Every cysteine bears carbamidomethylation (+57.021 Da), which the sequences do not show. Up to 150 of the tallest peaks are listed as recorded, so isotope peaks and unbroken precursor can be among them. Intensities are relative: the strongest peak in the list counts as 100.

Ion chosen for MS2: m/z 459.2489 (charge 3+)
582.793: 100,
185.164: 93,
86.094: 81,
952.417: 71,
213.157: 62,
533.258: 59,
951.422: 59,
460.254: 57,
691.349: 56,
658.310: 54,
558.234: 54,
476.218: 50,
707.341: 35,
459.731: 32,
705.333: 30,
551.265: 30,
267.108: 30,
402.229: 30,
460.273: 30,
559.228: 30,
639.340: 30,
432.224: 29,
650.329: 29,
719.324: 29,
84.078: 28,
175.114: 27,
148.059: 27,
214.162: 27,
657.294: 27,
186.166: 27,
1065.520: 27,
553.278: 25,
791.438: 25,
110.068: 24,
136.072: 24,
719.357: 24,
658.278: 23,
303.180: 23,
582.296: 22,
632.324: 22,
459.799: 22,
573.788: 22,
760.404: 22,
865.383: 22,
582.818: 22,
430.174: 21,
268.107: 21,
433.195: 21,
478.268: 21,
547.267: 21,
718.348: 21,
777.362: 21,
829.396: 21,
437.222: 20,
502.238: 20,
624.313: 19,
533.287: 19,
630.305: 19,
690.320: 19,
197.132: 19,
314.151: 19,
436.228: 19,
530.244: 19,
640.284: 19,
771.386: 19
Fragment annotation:
ion	m/z
a_2+	185.164
imm. L/I	86.094
y_8+ 13C	952.417
b_2+	213.157
y_8+	951.422
y_8++	476.218
a_2+ 13C	186.166
y_4+	553.278
y_2+	303.180
y_10++	582.296
y_10-NH3++	573.788
y_6+	777.362
y_5+	690.320
Suggested sequence: VIVLSSSHSYQR
Match probability: 0.99
Formula: C60H98N18O19; From protein: Proteasome assembly chaperone 2 (PSMG2, Q969U7); Protein positions: 118-129; Precursor neutral mass: 1374.725 Da

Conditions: The sample was prepared from Homo sapiens. Experimental condition: strain: 414C2 induced pluripotent stem cell line; material: cells. Peptides were generated by digestion with trypsin. Instrument = TripleTOF 5600.